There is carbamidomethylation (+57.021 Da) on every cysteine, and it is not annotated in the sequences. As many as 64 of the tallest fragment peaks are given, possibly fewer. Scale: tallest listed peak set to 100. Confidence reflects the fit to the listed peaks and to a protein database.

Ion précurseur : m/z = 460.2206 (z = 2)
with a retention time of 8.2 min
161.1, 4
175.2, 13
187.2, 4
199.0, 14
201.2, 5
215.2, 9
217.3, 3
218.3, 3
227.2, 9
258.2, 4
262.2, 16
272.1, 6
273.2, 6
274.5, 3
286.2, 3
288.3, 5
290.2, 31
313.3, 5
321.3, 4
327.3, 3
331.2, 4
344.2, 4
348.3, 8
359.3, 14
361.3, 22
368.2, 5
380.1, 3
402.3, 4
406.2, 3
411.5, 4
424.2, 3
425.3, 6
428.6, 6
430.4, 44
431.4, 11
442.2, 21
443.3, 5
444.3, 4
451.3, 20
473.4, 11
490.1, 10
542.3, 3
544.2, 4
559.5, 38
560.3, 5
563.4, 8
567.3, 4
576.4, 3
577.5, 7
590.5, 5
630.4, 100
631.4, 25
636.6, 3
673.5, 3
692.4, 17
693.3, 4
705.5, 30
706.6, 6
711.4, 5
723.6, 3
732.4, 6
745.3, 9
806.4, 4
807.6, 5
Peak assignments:
- y1 +R, 175.2
- y2 +I, 288.3
- y3 +A, 359.3
- y4 +A, 430.4
- y5 +E, 559.5
- y6 +A, 630.4
- b2 +CE, 290.2
- b3 +A, 361.3
- b4 +E, 490.1
- b7 +AAI, 745.3
- y5-NH3, 542.3
- b2-H2O, 272.1
- a2, 262.2
- precursor-H2O²⁺, 451.3
- y4 iso1, 431.4
- y5 iso1, 560.3
- y6 iso1, 631.4
Candidate: CEAEAAIR (confidence 0.99)
PTMs: only the fixed ones; Chemical formula: C36H62N12O14S; Calculated monoisotopic mass: 918.4229 Da; Matched intensity: 56%; Backbone bonds with an ion: 6 of 7; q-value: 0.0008; Stretches of unproven order: C1-E2

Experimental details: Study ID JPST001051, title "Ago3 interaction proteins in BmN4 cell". The analysed material came from Bombyx mori. Enzymatic digestion was performed using trypsin. The instrument in this experiment was LTQ Orbitrap Velos; ions were fragmented by CID. Fragment tolerance: 0.5 m/z.